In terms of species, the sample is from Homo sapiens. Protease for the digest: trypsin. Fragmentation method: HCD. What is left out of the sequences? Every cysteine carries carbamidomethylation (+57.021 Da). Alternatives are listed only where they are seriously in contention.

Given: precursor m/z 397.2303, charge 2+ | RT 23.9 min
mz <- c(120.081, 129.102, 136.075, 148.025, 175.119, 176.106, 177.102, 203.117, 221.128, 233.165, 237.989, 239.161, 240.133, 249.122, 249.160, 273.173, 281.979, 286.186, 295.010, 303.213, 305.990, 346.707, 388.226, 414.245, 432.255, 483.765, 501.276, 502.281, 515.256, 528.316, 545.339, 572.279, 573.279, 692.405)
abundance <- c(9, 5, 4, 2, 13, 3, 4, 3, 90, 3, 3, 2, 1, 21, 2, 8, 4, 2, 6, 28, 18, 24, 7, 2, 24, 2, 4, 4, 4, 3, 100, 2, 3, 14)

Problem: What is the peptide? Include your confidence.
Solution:
  TFLEKR (99%)

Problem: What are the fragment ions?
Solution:
120.081 → Imm-F
175.119 → y(1)
221.128 → a(2)
249.122 → b(2)
273.173 → y(4) 2+
286.186 → y(2)-NH3
303.213 → y(2)
346.707 → y(5) 2+
388.226 → p-H2O 2+
414.245 → y(3)-H2O
432.255 → y(3)
528.316 → y(4)-NH3
545.339 → y(4)
692.405 → y(5)

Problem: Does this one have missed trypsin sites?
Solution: The sequence shows 1: after K5.